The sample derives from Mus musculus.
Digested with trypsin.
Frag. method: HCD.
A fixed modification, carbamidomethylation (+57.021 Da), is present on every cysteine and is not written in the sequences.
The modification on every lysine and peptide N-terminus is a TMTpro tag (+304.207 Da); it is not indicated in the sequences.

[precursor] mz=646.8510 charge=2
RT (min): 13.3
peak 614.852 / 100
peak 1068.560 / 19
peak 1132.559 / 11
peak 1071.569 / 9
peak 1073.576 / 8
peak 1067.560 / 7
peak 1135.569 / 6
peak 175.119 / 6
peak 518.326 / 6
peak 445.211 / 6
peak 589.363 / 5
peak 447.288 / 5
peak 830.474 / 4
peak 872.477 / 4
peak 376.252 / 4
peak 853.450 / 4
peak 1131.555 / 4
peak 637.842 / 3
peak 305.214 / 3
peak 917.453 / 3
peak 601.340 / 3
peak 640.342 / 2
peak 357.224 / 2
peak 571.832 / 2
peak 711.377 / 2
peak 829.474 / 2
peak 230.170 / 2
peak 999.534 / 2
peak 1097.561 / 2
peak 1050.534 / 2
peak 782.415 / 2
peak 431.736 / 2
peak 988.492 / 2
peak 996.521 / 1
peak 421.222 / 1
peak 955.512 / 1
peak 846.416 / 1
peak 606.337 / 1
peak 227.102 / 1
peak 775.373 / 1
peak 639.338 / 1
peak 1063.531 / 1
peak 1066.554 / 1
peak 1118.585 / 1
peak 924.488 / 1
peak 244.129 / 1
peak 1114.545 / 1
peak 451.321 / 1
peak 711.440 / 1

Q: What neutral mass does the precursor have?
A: Neutral mass: 1291.687 Da; formula: (m/z − 1.00728) × 2.

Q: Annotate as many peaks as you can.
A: 175.119 y1, 305.214 intact tag, 357.224 y3-CH4SO, 376.252 b1, 421.222 y3, 447.288 b2, 518.326 b3, 589.363 b4, 614.852 precursor-CH4SO 2+, 637.842 precursor-H2O 2+, 640.342 y6-CH4SO, 711.377 y7-CH4SO, 775.373 y7, 782.415 y8-CH4SO, 846.416 y8, 853.450 y9-CH4SO, 872.477 b7, 917.453 y9, 955.512 b8-CH4SO, 1118.585 b9

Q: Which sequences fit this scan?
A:
1) AAAAGPEM[+15.9949]VR (very high)

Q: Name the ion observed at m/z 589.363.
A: The peak at m/z 589.363 belongs to b4, i.e. the first 4 residues (AAAA), charge 1+.

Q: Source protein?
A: Mitogen-activated protein kinase 1 (Mapk1, P63085), residues 4 to 13 (shared; other genes: 1).

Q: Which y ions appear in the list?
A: y1, y3, y7, y8 and y9.